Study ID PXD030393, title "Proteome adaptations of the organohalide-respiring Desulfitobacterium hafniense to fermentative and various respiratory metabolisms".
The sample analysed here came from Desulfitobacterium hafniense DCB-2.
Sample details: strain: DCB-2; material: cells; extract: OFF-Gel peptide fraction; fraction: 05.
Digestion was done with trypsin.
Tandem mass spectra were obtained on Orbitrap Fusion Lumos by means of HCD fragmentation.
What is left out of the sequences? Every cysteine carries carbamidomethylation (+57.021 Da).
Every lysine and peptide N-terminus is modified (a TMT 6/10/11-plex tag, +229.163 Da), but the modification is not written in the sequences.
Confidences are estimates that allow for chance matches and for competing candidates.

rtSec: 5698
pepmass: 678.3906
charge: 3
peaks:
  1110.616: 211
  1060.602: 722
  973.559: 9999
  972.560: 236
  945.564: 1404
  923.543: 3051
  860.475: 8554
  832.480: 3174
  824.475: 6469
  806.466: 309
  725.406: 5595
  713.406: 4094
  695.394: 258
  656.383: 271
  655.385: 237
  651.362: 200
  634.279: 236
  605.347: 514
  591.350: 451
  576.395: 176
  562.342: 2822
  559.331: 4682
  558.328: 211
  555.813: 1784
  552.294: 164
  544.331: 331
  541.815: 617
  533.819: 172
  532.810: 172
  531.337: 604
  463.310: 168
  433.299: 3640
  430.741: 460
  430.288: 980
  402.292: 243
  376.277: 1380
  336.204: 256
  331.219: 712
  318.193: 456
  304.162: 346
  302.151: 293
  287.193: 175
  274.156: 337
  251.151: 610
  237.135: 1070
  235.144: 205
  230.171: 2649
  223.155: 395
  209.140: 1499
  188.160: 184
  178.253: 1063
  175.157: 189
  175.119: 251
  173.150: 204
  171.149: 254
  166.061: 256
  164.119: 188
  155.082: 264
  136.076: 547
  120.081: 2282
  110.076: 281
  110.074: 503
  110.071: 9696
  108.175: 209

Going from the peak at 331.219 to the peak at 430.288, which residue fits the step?
Gap of 99.069 observed, consistent with residue mass 99.068 for valine (V).

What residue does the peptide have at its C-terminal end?
Lysine, symbol K.

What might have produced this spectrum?
1) TVEPGFLHVVYEGK, probability 99%

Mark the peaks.
376.277 -> y1, 433.299 -> y2, 562.342 -> y3, 725.406 -> y4, 824.475 -> y5, 923.543 -> y6, 1060.602 -> y7, 331.219 -> b1, 430.288 -> b2, 559.331 -> b3, 656.383 -> b4, 713.406 -> b5, 860.475 -> b6, 973.559 -> b7, 1110.616 -> b8, 555.813 -> b8(2+), 605.347 -> b9(2+), 544.331 -> y3-H2O, 806.466 -> y5-H2O, 695.394 -> b5-H2O, 402.292 -> a2, 531.337 -> a3, 832.480 -> a6, 945.564 -> a7, 155.082 -> PG internal, 209.140 -> HV-CO internal, 223.155 -> LH-CO internal, 237.135 -> HV internal, 251.151 -> LH internal, 302.151 -> PGF internal, 336.204 -> HVV internal, 552.294 -> PGFLH internal, 651.362 -> PGFLHV internal, 110.071 -> imm. H, 120.081 -> imm. F, 136.076 -> imm. Y, 230.171 -> whole tag

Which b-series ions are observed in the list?
b1, b2, b3, b4, b5, b6, b7, b8 and b9.

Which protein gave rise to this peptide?
Uroporphyrinogen decarboxylase (URO-D) domain-containing protein (Dhaf_1828, B8FQI1), residues 32 to 45.

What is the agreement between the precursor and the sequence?
m/z calculated: 678.3872. Resulting error: +4.9 ppm.

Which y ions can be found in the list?
y1, y2, y3, y4, y5, y6 and y7.